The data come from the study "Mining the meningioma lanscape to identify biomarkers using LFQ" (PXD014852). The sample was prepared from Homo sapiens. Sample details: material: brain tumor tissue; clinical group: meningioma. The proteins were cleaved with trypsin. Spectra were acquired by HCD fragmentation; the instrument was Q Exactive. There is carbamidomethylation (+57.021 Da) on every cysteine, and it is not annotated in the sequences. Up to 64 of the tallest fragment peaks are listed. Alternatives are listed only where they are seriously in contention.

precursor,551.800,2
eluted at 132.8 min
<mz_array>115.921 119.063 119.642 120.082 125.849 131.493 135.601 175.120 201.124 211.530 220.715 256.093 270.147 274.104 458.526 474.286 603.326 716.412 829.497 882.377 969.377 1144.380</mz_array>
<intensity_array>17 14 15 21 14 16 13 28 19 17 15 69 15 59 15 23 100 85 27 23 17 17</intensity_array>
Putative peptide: ASDLLEWIR
P(correct): 99%
Alternatives: nothing close
Mods: none | Elemental formula: C50H79N13O15 | Monoisotopic mass: 1101.5819 Da | Explained intensity: 61% | Bonds covered: 5 of 8 | Specificity: one end was not made by the enzyme
Ion assignments: [(175.12, "y(1)"), (474.29, "y(3)"), (603.33, "y(4)"), (716.41, "y(5)"), (829.50, "y(6)"), (274.10, "b(3)"), (256.09, "b(3)-H2O")]